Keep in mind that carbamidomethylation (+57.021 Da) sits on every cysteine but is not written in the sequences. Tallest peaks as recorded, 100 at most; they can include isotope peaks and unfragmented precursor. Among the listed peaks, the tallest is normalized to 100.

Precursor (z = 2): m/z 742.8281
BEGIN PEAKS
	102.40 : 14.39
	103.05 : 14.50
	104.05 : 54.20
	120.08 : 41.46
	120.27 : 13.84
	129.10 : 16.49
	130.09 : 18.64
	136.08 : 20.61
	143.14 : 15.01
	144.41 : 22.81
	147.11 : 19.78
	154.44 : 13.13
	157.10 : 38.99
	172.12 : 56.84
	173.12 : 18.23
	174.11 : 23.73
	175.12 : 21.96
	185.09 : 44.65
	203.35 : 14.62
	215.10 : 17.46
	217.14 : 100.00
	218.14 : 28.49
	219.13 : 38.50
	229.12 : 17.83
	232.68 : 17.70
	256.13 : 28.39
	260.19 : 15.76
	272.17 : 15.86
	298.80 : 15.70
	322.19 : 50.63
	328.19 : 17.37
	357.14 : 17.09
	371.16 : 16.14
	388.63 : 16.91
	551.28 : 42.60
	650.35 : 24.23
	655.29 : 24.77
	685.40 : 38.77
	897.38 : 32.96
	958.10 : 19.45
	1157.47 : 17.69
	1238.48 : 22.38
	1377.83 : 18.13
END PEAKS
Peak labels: 104.05 = imm M; 120.08 = imm F; 175.12 = y1; 215.10 = b2; 322.19 = y2; 328.19 = b3; 655.29 = y5; 897.38 = y7; 1157.47 = y9
ID: VDIMENQSMDFR, 99%
Modified residues: none
Monoisotopic mass: 1483.6435 Da
Matched intensity: 24%
Bonds covered: 6 of 11
From protein: glutathione transferase (GSTM3, A0A671TME4)
Protein positions: 97-108
Species: Sparus aurata
Precursor neutral mass: 1483.642 Da
Order taken from the database: V1-D2, M4-E5, N6-Q7, S8-D10

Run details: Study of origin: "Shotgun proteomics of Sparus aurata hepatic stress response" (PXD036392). The sample was taken from Sparus aurata. Label-free shotgun proteomics of gilthead seabream liver to characterise the hepatic stress response. Three separate trials (overcrowding, repeated net handling with air exposure, and hypoxia) each compared a control group with a challenged group in triplicate tanks, with two fish sampled per tank. The sample: material: liver; trial: overcrowding; time: 54 days. The digestion used trypsin. Instrument of acquisition: Q Exactive.